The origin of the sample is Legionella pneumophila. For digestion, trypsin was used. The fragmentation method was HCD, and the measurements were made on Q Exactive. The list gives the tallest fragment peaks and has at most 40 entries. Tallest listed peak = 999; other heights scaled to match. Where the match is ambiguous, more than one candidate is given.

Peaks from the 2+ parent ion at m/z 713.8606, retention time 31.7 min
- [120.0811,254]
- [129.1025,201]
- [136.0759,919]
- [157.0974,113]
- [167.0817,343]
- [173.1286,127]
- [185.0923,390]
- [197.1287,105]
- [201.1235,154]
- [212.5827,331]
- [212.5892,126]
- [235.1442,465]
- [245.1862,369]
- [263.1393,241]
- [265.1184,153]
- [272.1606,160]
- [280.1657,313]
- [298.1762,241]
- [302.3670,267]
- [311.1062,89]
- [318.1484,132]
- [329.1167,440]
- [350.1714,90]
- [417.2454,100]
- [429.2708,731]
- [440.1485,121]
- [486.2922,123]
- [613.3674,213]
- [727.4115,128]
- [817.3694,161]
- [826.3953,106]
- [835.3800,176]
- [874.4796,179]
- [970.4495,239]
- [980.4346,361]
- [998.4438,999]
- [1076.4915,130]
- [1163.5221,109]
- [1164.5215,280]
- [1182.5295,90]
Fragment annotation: y4 (417.2454), y6 (613.3674), y7 (727.4115), y8 (874.4796), b3 (440.1485), y1-18 (129.1025), y2-17 (201.1235), a2 (265.1184), F immonium (120.0811), Y immonium (136.0759)
Likeliest peptide: YEM[Oxidation]LFNPVAQAK [0.80]
Measured neutral mass: 1425.707 Da